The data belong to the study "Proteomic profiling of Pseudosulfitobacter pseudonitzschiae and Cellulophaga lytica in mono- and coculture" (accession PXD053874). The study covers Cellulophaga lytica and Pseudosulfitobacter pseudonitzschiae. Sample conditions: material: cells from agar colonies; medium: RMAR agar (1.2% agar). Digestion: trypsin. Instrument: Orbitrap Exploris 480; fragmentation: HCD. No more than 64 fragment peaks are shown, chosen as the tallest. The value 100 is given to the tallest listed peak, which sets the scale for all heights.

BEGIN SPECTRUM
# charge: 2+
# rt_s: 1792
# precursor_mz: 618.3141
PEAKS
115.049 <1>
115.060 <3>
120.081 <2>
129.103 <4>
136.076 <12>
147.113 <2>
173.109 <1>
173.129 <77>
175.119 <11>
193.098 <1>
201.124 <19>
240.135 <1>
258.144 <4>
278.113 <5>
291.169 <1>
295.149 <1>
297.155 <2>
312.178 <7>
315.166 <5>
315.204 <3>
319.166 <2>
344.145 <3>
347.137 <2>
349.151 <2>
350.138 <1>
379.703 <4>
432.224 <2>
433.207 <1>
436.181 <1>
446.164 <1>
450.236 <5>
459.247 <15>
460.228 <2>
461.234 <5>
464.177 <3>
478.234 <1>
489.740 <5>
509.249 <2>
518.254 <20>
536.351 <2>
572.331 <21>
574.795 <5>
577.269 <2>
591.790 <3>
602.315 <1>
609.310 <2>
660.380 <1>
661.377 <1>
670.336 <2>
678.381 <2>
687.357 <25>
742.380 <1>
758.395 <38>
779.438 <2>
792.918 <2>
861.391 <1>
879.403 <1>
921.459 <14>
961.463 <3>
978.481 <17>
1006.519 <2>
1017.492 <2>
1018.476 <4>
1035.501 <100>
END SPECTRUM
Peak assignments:
GG internal	115.049
imm. F	120.081
imm. Y	136.076
a2	173.129
y1	175.119
b2	201.124
b3-H2O	240.135
b3	258.144
GGY internal	278.113
y2-NH3	295.149
b4-H2O	297.155
y2	312.178
b4	315.166
GGYA internal	349.151
YAD internal	350.138
y6 2+	379.703
a5	450.236
y3	459.247
y7 2+	461.234
b5	478.234
y8 2+	489.740
y9-H2O 2+	509.249
y9 2+	518.254
y4	572.331
y10 2+	574.795
precursor-H2O 2+	609.310
y5-NH3	670.336
y5	687.357
y6	758.395
y7	921.459
y8	978.481
y9-H2O	1017.492
y9-NH3	1018.476
y9	1035.501
Candidate: SLGGYADIFHR
Estimated confidence: very strong, 99%
Next best: n/a
Elemental formula: C56H82N16O16; Monoisotopic mass: 1234.6095 Da; Share of listed intensity explained: 88%; Bonds covered: 10 of 10; Protein: Propionyl-CoA carboxylase beta chain (Celly_2421, F0RHH2); Species: Cellulophaga lytica